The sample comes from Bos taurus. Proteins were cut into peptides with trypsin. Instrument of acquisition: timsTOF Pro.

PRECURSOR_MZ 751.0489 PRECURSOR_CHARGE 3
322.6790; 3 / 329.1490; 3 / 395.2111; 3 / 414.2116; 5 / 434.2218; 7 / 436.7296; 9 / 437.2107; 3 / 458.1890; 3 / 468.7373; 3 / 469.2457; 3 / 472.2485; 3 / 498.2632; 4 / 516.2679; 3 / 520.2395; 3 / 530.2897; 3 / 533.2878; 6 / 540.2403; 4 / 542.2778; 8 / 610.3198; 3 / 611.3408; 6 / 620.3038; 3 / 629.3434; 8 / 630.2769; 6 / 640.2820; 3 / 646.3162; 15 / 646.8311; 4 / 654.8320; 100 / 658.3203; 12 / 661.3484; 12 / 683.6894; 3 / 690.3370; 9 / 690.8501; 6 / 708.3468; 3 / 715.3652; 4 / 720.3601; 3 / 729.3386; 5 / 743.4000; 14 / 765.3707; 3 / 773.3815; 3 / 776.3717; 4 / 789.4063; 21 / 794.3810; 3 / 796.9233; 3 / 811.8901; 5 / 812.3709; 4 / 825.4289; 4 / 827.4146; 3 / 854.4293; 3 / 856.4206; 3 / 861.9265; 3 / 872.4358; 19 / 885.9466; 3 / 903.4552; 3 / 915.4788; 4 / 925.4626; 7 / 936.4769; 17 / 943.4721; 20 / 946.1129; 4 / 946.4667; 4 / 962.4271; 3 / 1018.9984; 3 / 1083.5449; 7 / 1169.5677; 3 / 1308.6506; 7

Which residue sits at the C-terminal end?
The residue is lysine (K).

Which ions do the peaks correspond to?
| m/z | ion |
|---|---|
| 434.2218 | y4 |
| 533.2878 | y5 |
| 661.3484 | y6 |
| 789.4063 | y7 |
| 395.2111 | y7++ |
| 936.4769 | y8 |
| 468.7373 | y8++ |
| 1083.5449 | y9 |
| 542.2778 | y9++ |
| 1308.6506 | y11 |
| 654.8320 | y11++ |
| 811.8901 | y14++ |
| 1018.9984 | y18++ |
| 530.2897 | b5 |
| 629.3434 | b6 |
| 743.4000 | b7 |
| 872.4358 | b8 |
| 943.4721 | b9 |
| 516.2679 | y5-NH3 |
| 646.3162 | y11-NH3++ |
| 611.3408 | b6-H2O |
| 854.4293 | b8-H2O |
| 925.4626 | b9-H2O |
| 915.4788 | a9 |
| 458.1890 | internal-DVNE |
| 776.3717 | internal-PQFFQQ |

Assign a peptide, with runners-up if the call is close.
- LTVTDVNEAPQFFQQVSEAK 99%

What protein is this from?
Cadherin-17 (CDH17, A6H7H6), residues 555 to 574.

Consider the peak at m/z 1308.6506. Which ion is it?
The signal at m/z 1308.6506 is annotated y11: the last 11 residues (PQFFQQVSEAK), charge 1+.

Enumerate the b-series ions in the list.
b5, b6, b7, b8 and b9.

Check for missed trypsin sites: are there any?
None.